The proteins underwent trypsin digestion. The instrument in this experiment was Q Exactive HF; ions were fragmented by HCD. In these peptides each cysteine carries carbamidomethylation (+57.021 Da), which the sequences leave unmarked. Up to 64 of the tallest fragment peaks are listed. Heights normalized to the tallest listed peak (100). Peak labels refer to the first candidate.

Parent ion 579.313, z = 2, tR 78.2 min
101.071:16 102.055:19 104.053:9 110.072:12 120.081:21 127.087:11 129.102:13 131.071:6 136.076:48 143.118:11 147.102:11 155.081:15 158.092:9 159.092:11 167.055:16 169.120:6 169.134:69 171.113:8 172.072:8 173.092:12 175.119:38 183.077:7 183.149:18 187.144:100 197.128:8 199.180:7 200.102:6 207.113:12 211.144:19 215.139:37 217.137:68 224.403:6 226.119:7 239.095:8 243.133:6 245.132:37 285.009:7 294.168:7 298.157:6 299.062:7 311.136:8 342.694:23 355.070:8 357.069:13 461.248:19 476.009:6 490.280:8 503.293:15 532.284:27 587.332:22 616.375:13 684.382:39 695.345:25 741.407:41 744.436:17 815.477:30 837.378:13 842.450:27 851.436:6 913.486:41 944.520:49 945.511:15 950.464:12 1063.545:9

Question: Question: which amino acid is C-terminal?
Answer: Arginine, written R.

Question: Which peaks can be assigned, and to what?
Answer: 175.119 is y1 +R, 490.280 is y4 +PFA, 587.332 is y5 +P, 294.168 is y5²⁺, 684.382 is y6 +P, 342.694 is y6²⁺, 741.407 is y7 +G, 842.450 is y8 +T, 913.486 is y9 +A, 245.132 is b2 +LM, 158.092 is y1-NH3, 298.157 is b3-H2O, 217.137 is a2, 104.053 is imm. M, 120.081 is imm. F

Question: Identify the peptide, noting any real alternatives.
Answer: LMATGPPPFAR
Conf.: high
Likely co-fragmented peptide: TLEAQLQSLR/2 at m/z 579.83, with 215.139 is b2, 503.293 is y4, 616.375 is y5, 744.436 is y6, 815.477 is y7, 944.520 is y8